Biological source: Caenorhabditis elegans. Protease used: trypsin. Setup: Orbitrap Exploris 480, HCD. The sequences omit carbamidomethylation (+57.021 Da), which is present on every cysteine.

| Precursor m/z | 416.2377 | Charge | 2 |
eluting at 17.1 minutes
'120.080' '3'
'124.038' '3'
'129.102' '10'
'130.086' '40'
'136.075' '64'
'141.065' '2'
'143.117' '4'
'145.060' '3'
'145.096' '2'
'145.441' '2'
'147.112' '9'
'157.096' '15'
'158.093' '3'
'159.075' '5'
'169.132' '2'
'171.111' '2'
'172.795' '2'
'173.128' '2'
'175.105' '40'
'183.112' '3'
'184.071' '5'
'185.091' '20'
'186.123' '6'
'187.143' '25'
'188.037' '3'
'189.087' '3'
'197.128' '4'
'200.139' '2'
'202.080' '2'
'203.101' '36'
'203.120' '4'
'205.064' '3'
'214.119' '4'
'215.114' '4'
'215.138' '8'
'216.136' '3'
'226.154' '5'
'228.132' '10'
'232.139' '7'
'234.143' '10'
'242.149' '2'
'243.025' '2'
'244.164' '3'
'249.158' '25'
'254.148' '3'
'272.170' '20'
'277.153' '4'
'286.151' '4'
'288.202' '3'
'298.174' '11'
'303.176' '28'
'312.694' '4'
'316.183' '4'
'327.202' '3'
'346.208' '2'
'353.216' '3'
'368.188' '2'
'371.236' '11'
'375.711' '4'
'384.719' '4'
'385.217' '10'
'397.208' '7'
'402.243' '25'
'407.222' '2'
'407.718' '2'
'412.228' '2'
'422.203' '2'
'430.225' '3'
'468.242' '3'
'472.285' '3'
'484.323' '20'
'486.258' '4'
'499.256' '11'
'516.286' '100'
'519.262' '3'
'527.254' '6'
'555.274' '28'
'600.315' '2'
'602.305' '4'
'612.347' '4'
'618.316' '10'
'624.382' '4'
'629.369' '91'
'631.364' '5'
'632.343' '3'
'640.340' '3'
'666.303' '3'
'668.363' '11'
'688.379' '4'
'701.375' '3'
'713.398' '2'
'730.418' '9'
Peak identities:
232.14 → y2
303.18 → y3
402.24 → y4
516.29 → y5
629.37 → y6
730.42 → y7
203.10 → b2
316.18 → b3
430.23 → b4
158.09 → y1-17
215.11 → y2-17
286.15 → y3-17
385.22 → y4-17
499.26 → y5-17
612.35 → y6-17
185.09 → b2-18
298.17 → b3-18
175.11 → a2
407.72 → p-17^2
143.12 → int VA-28
171.11 → int VA
186.12 → int NV-28
187.14 → int TI-28
197.13 → int TI-18
200.14 → int IN-28
214.12 → int NV
215.14 → int TI
228.13 → int IN
327.20 → int INV
Best candidate: TTINVAGR
Probability correct: 0.99
Lower-ranked matches: -
Chemical formula: C34H62N12O12
Precursor error: -0.2 ppm
Bonds covered: 6 of 7
Protein: 4Fe-4S ferredoxin-type domain-containing protein (cid-1, Q09409)
Location: 120-127
Species: Caenorhabditis elegans